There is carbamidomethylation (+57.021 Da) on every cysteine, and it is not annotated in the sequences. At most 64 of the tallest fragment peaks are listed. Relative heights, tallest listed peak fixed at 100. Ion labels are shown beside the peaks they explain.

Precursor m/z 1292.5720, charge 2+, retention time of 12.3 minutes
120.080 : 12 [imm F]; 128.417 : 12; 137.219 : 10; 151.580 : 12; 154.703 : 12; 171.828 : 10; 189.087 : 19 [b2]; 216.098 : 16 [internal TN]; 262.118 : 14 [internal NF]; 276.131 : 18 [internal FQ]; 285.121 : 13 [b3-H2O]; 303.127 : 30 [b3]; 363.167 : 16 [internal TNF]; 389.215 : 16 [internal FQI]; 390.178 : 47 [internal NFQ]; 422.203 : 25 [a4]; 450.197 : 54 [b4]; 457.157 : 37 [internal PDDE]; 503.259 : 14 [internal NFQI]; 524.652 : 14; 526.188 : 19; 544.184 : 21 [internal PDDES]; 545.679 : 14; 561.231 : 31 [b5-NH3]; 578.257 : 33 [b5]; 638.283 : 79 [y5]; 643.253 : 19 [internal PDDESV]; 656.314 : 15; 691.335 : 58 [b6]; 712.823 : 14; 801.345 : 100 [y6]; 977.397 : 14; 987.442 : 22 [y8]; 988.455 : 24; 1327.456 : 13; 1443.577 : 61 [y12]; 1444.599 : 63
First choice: STNFQIISSYPDDESVYCTTEK
Est. probability: 0.90
PTMs: only the fixed ones | Formula: C111H166N26O43S | Theoretical neutral mass: 2583.1323 Da | Intensity explained: 75% | Bond coverage: 9 of 21 | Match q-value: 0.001 | Neutral mass: 2583.129 Da | Order taken from the database: S1-T2, I7-Y10, P11-E14, S15-V16, C18-K22

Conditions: Protease: trypsin. Instrument = Orbitrap Fusion Lumos.